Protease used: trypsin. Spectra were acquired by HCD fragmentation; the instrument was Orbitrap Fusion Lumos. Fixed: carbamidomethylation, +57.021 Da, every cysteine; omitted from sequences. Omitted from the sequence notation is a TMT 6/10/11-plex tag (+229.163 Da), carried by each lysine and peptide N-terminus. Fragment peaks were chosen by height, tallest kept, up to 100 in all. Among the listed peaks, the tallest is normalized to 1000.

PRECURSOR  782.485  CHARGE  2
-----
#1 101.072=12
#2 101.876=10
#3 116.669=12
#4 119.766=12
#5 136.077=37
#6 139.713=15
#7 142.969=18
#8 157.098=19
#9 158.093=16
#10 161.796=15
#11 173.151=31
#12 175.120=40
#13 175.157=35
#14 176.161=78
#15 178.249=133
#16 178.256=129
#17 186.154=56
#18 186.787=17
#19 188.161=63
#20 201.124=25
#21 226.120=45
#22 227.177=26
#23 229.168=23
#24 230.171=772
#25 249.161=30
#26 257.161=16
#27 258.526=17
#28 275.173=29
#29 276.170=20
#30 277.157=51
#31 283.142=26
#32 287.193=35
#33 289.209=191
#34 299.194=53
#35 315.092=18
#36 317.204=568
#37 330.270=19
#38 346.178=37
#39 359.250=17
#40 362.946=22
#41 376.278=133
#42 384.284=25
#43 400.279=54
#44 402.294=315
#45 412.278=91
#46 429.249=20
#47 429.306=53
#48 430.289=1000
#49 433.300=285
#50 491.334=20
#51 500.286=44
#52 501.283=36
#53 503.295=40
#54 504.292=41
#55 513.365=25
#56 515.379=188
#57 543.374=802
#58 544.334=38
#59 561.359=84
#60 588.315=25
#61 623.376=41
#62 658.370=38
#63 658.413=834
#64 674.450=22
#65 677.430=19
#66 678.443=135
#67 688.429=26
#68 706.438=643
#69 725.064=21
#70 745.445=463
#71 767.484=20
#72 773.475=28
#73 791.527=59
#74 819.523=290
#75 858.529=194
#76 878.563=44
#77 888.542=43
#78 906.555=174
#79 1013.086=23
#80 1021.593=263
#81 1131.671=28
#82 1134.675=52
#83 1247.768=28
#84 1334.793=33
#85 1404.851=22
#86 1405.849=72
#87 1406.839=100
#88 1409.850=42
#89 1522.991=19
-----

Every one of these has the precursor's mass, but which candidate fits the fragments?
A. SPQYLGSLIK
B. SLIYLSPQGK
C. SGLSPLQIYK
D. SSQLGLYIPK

SLIYLSPQGK, choice B. Count of matched b and y ions: 4 for A, 16 for B, 3 for C and 3 for D.

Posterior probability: 99%
Matched peaks:
- Q immonium, 101.072
- Y immonium, 136.077
- int LS, 201.124
- int PQ, 226.120
- int LI, 227.177
- cleaved tag, 230.171
- int IY-CO, 249.161
- int IY, 277.157
- int PQG, 283.142
- a(1), 289.209
- b(1), 317.204
- y(1)-NH3, 359.250
- y(1), 376.278
- a(2), 402.294
- b(2)-H2O, 412.278
- b(2), 430.289
- y(2), 433.300
- a(3), 515.379
- b(3), 543.374
- y(3)-NH3, 544.334
- y(3), 561.359
- y(4), 658.413
- a(4), 678.443
- b(4)-H2O, 688.429
- b(4), 706.438
- y(5), 745.445
- prec-H2O(2+), 773.475
- a(5), 791.527
- b(5), 819.523
- y(6), 858.529
- a(6), 878.563
- b(6)-H2O, 888.542
- b(6), 906.555
- y(7), 1021.593
- b(8), 1131.671
- y(8), 1134.675
- y(9), 1247.768